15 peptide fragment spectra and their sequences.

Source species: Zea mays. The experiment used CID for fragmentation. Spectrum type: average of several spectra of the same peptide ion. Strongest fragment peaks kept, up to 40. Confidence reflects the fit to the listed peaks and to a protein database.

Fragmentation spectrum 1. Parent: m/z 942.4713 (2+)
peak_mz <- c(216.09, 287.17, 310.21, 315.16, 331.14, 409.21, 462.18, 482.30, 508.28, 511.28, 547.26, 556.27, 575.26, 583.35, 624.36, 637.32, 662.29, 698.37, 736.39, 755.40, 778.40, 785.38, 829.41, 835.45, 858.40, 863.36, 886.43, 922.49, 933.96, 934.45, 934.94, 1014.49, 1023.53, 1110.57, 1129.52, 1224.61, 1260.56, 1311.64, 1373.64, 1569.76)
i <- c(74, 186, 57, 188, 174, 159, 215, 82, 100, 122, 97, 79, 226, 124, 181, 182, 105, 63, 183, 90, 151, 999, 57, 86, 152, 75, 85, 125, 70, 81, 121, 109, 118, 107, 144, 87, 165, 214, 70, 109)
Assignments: 482.30 (y4); 583.35 (y5 +T); 698.37 (y6 +D); 829.41 (y7 +M); 886.43 (y8 +G); 1014.49 (y10 +AG); 1129.52 (y11 +D); 1260.56 (y12 +M); 1373.64 (y13 +I); 1569.76 (y15 +PV); 785.38 (y15^2); 216.09 (b3 +SAG); 315.16 (b4 +V); 511.28 (b6 +PV); 624.36 (b7 +I); 755.40 (b8 +M); 287.17 (a4); 310.21 (internal PVI); 556.27 (internal PVIMD)
Best hit: SAGVPVIMDAGGMDTPLPR, secure
Modifications: none
Elemental formula: C80H134N22O26S2
Calculated mass: 1882.9281 Da
Explained intensity: 51%
Order not shown by the fragments: S1-G3, P5-V6, A10-G11, P16-R19

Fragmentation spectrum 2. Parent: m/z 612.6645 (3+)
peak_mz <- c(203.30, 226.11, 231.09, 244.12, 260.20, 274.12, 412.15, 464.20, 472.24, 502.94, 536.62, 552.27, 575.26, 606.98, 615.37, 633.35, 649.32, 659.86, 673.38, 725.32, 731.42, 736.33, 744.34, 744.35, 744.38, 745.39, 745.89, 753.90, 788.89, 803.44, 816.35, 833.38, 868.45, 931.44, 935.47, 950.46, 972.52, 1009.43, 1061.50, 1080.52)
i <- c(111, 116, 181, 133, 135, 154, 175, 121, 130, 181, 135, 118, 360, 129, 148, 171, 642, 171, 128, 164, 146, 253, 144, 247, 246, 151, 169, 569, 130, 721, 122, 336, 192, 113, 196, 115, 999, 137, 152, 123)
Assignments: 260.20 (y2 +LK); 633.35 (y5 +FEP); 972.52 (y8 +PEL); 753.90 (y12^2); 502.94 (y12^3); 803.44 (y13^2 +V); 231.09 (b2 +TE); 736.33 (b6); 788.89 (b13^2); 615.37 (y5-18); 745.39 (y12-17^2); 472.24 (b8-18^2); 606.98 (precursor-17^3); 244.12 (internal DK); 745.89 (y12-17^2 isotope)
Best hit: TEVYDKKPELFEPLK, probable
Modifications: none
Elemental formula: C86H134N18O26
Calculated mass: 1834.9717 Da
Explained intensity: 47%
Order not shown by the fragments: T1-E2, Y4-K6, P8-L10, F11-P13, L14-K15

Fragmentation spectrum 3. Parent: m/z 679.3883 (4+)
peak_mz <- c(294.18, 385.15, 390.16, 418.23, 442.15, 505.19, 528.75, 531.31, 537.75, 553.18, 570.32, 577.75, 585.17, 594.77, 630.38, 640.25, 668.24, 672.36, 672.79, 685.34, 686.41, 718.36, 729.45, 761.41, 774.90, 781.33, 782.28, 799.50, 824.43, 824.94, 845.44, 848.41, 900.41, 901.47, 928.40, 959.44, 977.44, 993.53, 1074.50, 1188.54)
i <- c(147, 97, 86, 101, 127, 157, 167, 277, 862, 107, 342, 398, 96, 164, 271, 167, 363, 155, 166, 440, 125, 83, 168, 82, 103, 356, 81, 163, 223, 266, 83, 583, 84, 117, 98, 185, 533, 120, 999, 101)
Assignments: 418.23 (y4); 531.31 (y5 +I); 630.38 (y6 +V); 729.45 (y7 +V); 718.36 (b15^2); 774.90 (b16^2 +L); 824.43 (b17^2 +V); 901.47 (b19^2 +PG); 993.53 (b21^2 +LA); 824.94 (b17^2 isotope)
Best hit: REVAADVAALSSAHGLVPGLAVVIVGSR, probable
Modifications: none
Elemental formula: C119H204N36O36
Calculated mass: 2713.5239 Da
Explained intensity: 19%
Order not shown by the fragments: R1-G15, P18-G19, L20-A21, V25-R28

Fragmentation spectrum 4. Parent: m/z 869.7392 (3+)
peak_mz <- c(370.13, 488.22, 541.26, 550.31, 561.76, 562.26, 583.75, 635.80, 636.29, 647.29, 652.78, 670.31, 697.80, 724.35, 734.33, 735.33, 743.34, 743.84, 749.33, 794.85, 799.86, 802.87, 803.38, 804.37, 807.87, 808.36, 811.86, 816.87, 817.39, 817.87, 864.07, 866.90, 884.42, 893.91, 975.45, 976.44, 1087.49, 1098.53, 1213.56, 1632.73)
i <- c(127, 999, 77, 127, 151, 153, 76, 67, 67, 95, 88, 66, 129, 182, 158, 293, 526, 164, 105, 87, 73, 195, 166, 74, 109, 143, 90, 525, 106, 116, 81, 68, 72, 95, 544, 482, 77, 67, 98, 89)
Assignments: 734.33 (y7); 975.45 (y10 +PGS); 488.22 (y10^2); 561.76 (y11^2 +F); 697.80 (y14^2 +GSQ); 811.86 (y16^2 +LD); 541.26 (b5); 884.42 (b9); 1098.53 (b11 +TL); 1213.56 (b12 +D); 635.80 (b13^2 +G); 743.34 (b15^2 +SQ); 1632.73 (b16 +F); 816.87 (b16^2); 893.91 (b18^2 +PG); 802.87 (y16-18^2); 670.31 (b14-18^2); 807.87 (b16-18^2); 808.36 (b16-17^2); 864.07 (precursor-17^3); 562.26 (y11^2 isotope); 636.29 (b13^2 isotope); 743.84 (b15^2 isotope); 803.38 (y16-18^2 isotope); 976.44 (y10 isotope)
Best hit: SARPEGTGQTLDGSQFPGSGSTEANR, probable
Modifications: none
Elemental formula: C105H167N35O43
Calculated mass: 2606.1957 Da
Explained intensity: 76%
Order not shown by the fragments: S1-E5, G6-Q9, S14-Q15, P17-G18, G20-R26

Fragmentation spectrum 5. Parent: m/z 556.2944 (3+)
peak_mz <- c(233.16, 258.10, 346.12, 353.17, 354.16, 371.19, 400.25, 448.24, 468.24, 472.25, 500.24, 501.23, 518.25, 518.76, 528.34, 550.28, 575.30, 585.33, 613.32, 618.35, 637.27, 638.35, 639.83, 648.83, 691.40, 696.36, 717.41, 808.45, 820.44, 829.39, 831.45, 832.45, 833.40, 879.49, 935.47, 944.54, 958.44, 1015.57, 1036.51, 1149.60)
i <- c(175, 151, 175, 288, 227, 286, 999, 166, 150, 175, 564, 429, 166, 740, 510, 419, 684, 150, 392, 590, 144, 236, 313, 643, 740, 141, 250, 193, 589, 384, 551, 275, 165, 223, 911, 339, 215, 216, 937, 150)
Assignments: 400.25 (y4); 528.34 (y5 +K); 691.40 (y6 +Y); 820.44 (y7 +E); 935.47 (y8 +D); 468.24 (y8^2); 1036.51 (y9 +T); 518.76 (y9^2); 1149.60 (y10 +L); 575.30 (y10^2); 648.83 (y11^2 +F); 258.10 (b2 +QE); 371.19 (b3 +I); 518.25 (b4 +F); 639.83 (y11-18^2); 353.17 (b3-18); 354.16 (b3-17); 500.24 (b4-18); 501.23 (b4-17); 613.32 (b5-18); 829.39 (b7-18); 958.44 (b8-18); 550.28 (precursor-18^3); 346.12 (internal TDE)
Best hit: QEIFLTDEYKPVGK, secure
Modifications: none
Elemental formula: C77H119N17O24
Calculated mass: 1665.8614 Da
Explained intensity: 74%
Order not shown by the fragments: Q1-E2, P11-K14

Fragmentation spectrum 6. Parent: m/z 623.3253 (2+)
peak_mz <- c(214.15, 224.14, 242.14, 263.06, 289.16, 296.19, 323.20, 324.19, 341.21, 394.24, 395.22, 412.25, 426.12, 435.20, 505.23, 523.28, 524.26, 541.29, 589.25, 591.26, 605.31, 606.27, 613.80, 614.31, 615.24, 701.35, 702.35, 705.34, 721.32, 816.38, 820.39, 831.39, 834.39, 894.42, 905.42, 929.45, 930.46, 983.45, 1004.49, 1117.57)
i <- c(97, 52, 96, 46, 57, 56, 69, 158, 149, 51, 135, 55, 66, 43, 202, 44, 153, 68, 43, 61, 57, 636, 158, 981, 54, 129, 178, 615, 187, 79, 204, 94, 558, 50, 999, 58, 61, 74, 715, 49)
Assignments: 289.16 (y2 +NR); 505.23 (y4 +SE); 606.27 (y5 +T); 705.34 (y6 +V); 834.39 (y7 +E); 905.42 (y8 +A); 1004.49 (y9 +V); 1117.57 (y10 +L); 242.14 (b2 +QL); 341.21 (b3 +V); 412.25 (b4 +A); 541.29 (b5 +E); 589.25 (y5-17); 816.38 (y7-18); 224.14 (b2-18); 323.20 (b3-18); 324.19 (b3-17); 394.24 (b4-18); 395.22 (b4-17); 523.28 (b5-18); 524.26 (b5-17); 214.15 (a2); 614.31 (precursor-18^2)
Best hit: QLVAEVTSENR, secure
Modifications: none
Elemental formula: C51H88N16O20
Calculated mass: 1244.6361 Da
Explained intensity: 79%
Order not shown by the fragments: S8-E9, N10-R11

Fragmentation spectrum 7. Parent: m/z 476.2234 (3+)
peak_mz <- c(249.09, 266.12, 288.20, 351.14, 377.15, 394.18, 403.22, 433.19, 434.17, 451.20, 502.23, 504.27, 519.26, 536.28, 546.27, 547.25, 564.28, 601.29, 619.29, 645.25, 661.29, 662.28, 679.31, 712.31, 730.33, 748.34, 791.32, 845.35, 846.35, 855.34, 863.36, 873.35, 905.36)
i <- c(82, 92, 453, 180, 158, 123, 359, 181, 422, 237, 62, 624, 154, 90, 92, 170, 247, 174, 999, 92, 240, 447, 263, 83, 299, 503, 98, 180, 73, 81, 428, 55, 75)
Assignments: 288.20 (y2 +LR); 403.22 (y3 +D); 504.27 (y4 +T); 619.29 (y5 +D); 748.34 (y6 +E); 863.36 (y7 +D); 266.12 (b2 +QH); 394.18 (b3 +Q); 451.20 (b4 +G); 564.28 (b5 +L); 679.31 (b6 +D); 601.29 (y5-18); 730.33 (y6-18); 845.35 (y7-18); 249.09 (b2-17); 377.15 (b3-17); 433.19 (b4-18); 434.17 (b4-17); 546.27 (b5-18); 547.25 (b5-17); 661.29 (b6-18); 662.28 (b6-17); 791.32 (b7-17); 905.36 (b8-18); 536.28 (a5); 846.35 (y7-18 isotope)
Best hit: QHQGLDEDTDLR, secure
Modifications: none
Elemental formula: C57H91N19O24
Calculated mass: 1425.6484 Da
Explained intensity: 91%
Order not shown by the fragments: Q1-H2, L11-R12

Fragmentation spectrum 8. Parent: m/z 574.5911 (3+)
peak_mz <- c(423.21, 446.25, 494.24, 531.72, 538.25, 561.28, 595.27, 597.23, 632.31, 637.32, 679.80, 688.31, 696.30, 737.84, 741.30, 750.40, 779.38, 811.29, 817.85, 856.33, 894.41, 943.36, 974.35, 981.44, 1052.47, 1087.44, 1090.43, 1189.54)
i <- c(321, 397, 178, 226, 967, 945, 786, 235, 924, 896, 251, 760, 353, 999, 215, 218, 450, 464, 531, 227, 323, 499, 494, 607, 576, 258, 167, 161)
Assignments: 446.25 (y4); 561.28 (y5 +D); 632.31 (y6 +A); 779.38 (y7 +F); 894.41 (y8 +D); 981.44 (y9 +S); 1052.47 (y10 +A); 1189.54 (y11 +H); 595.27 (y11^2); 688.31 (y12^2 +W); 737.84 (y13^2 +V); 817.85 (y14^2 +C(cam)); 741.30 (b6); 943.36 (b8 +SD); 1090.43 (b9 +F); 679.80 (y12-17^2); 423.21 (internal VWH); 494.24 (internal VWHA)
Best hit: SC(cam)VWHASDFADGELK, secure
Modifications: carbamidomethylation on C2
Elemental formula: C75H108N20O25S
Calculated mass: 1720.7515 Da
Explained intensity: 68%
Order not shown by the fragments: G12-K15

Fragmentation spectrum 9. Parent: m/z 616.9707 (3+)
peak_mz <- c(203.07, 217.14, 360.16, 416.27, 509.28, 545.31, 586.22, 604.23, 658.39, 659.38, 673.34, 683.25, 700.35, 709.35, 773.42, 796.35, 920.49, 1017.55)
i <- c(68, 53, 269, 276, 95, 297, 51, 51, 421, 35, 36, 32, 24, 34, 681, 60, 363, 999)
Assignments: 416.27 (y4); 545.31 (y5 +E); 658.39 (y6 +I); 773.42 (y7 +D); 920.49 (y8 +F); 1017.55 (y9 +P); 509.28 (y9^2); 203.07 (b2 +SD); 604.23 (b7-18); 360.16 (internal PFD)
Best hit: SDASSSSPLPFDIEAAVR, probable
Modifications: none
Elemental formula: C79H125N21O30
Calculated mass: 1847.8901 Da
Explained intensity: 92%
Order not shown by the fragments: S1-D2, A3-L9, A15-R18

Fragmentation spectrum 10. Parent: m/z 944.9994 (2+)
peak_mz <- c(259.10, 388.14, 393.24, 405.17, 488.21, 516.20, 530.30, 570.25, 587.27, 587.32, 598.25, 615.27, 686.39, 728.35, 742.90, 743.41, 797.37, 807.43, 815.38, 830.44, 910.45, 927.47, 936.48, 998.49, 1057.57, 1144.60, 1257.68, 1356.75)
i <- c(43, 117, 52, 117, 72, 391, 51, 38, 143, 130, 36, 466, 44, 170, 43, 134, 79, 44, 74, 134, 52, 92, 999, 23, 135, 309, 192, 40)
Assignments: 393.24 (y3 +FVK); 530.30 (y4 +H); 587.32 (y5 +G); 686.39 (y6 +V); 743.41 (y7 +G); 830.44 (y8 +S); 1057.57 (y10 +LN); 1144.60 (y11 +S); 1257.68 (y12 +L); 1356.75 (y13 +V); 742.90 (y14^2 +Q); 807.43 (y15^2 +E); 405.17 (b3 +QFE); 259.10 (b2-17); 388.14 (b3-17); 516.20 (b4-17); 615.27 (b5-17); 728.35 (b6-17); 815.38 (b7-17); 936.48 (precursor-17^2)
Best hit: QFEQVLSLNSGVGHFVK, secure
Modifications: none
Elemental formula: C86H133N23O25
Calculated mass: 1887.9843 Da
Explained intensity: 87%
Order not shown by the fragments: Q1-F2, L8-N9, F15-K17

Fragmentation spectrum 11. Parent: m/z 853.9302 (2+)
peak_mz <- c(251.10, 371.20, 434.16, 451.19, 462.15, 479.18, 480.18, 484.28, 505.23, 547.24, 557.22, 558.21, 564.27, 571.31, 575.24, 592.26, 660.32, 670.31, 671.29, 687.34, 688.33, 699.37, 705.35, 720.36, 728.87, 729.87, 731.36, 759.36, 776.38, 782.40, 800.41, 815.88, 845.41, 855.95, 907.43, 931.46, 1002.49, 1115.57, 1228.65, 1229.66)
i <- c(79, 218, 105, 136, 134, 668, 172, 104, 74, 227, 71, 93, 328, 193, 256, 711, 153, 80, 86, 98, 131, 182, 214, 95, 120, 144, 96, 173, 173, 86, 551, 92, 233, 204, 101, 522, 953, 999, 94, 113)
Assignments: 371.20 (y3 +HSK); 484.28 (y4 +L); 571.31 (y5 +S); 699.37 (y6 +Q); 800.41 (y7 +T); 931.46 (y8 +M); 1002.49 (y9 +A); 1115.57 (y10 +L); 1228.65 (y11 +I); 728.87 (y13^2 +NN); 251.10 (b2 +SY); 479.18 (b4 +NN); 592.26 (b5 +I); 705.35 (b6 +L); 776.38 (b7 +A); 907.43 (b8 +M); 782.40 (y7-18); 720.36 (y13-17^2); 462.15 (b4-17); 575.24 (b5-17); 687.34 (b6-18); 688.33 (b6-17); 759.36 (b7-17); 451.19 (a4); 564.27 (a5); 845.41 (precursor-17^2); 505.23 (internal YNNI); 1229.66 (y11 isotope)
Best hit: SYNNILAMTQSLHSK, secure
Modifications: none
Elemental formula: C73H119N21O24S
Calculated mass: 1705.8458 Da
Explained intensity: 84%
Order not shown by the fragments: S1-Y2, H13-K15

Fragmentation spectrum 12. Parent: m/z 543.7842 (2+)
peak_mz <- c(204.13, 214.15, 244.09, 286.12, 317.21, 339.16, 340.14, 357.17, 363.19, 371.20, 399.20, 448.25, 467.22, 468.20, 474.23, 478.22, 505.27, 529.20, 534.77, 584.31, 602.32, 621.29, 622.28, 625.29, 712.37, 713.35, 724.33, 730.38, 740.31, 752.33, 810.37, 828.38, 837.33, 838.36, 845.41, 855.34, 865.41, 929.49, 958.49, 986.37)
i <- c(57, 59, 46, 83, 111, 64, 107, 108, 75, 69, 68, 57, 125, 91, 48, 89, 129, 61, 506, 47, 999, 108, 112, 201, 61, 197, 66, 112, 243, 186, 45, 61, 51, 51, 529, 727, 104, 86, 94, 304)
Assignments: 204.13 (y2 +GK); 317.21 (y3 +I); 448.25 (y4 +M); 505.27 (y5 +G); 602.32 (y6 +P); 730.38 (y7 +Q); 845.41 (y8 +D); 958.49 (y9 +I); 357.17 (b3 +QID); 713.35 (y7-17); 828.38 (y8-17); 339.16 (b3-18); 340.14 (b3-17); 467.22 (b4-18); 468.20 (b4-17); 621.29 (b6-18); 622.28 (b6-17); 752.33 (b7-18); 865.41 (b8-18); 214.15 (a2); 534.77 (precursor-18^2); 244.09 (internal DQ); 286.12 (internal PGM); 399.20 (internal PGMI)
Best hit: QIDQPGMIGK, secure
Modifications: none
Elemental formula: C46H79N13O15S
Calculated mass: 1085.5539 Da
Explained intensity: 65%
Order not shown by the fragments: G9-K10

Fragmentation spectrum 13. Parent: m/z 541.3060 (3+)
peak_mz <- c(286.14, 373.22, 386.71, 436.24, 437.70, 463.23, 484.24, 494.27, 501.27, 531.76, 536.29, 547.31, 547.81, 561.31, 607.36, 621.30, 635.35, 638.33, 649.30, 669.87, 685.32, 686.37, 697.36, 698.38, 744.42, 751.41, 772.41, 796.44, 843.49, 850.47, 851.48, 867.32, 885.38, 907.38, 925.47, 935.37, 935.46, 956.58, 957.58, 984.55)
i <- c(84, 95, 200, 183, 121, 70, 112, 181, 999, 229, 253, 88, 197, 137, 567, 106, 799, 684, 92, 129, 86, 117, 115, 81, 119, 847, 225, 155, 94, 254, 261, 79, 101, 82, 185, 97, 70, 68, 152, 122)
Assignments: 501.27 (y4); 638.33 (y5 +H); 751.41 (y6 +L); 850.47 (y7 +V); 494.27 (y8^2 +H); 536.29 (b5); 635.35 (b6 +V); 772.41 (b7 +H); 386.71 (b7^2); 436.24 (b8^2 +V); 984.55 (b9 +L); 561.31 (b10^2 +H); 484.24 (y4-17); 621.30 (y5-17); 607.36 (a6); 744.42 (a7); 851.48 (y7 isotope)
Best hit: RQPPGVHVLHPQTR, probable
Modifications: none
Elemental formula: C71H116N26O18
Calculated mass: 1620.8961 Da
Explained intensity: 70%
Order not shown by the fragments: R1-G5, P11-R14

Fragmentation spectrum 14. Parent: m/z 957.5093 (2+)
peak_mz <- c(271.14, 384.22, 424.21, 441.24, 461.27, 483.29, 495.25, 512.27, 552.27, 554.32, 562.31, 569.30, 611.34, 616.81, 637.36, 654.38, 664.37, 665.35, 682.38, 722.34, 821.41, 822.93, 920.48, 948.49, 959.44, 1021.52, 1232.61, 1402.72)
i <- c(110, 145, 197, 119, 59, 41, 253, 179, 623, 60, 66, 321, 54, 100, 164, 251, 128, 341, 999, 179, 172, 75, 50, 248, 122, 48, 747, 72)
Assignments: 461.27 (y4); 562.31 (y5 +T); 722.34 (y6 +C(cam)); 821.41 (y7 +V); 920.48 (y8 +V); 1021.52 (y9 +T); 1232.61 (y11 +PN); 616.81 (y11^2); 1402.72 (y13 +GI); 271.14 (b3 +QAA); 384.22 (b4 +L); 441.24 (b5 +G); 512.27 (b6 +A); 569.30 (b7 +G); 682.38 (b8 +I); 424.21 (b5-17); 495.25 (b6-17); 552.27 (b7-17); 664.37 (b8-18); 665.35 (b8-17); 654.38 (a8); 948.49 (precursor-18^2)
Best hit: QAALGAGIPNTVVC(cam)TTVNK, secure
Modifications: carbamidomethylation on C14
Elemental formula: C81H140N24O27S
Calculated mass: 1913.0040 Da
Explained intensity: 91%
Order not shown by the fragments: Q1-A3, P9-N10, T16-K19

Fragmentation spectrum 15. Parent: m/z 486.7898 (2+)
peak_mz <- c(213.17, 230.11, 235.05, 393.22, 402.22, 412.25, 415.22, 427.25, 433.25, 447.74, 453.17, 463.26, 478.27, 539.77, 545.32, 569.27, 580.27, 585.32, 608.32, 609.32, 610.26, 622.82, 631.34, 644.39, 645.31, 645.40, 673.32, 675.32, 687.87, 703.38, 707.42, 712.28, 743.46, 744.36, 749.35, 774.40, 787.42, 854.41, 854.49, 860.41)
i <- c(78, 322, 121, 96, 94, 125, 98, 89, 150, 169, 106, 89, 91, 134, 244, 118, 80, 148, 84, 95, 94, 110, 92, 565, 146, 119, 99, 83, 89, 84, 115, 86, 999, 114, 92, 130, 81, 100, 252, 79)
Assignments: 545.32 (y5); 644.39 (y6 +V); 743.46 (y7 +V); 230.11 (b2 +TQ); 415.22 (y4-17); 854.49 (y8-17); 427.25 (y8-18^2); 478.27 (precursor-17^2); 645.40 (y6 isotope)
Best hit: TQVVLDAVK, probable
Modifications: none
Elemental formula: C43H77N11O14
Calculated mass: 971.5651 Da
Explained intensity: 46%
Order not shown by the fragments: T1-Q2, L5-K9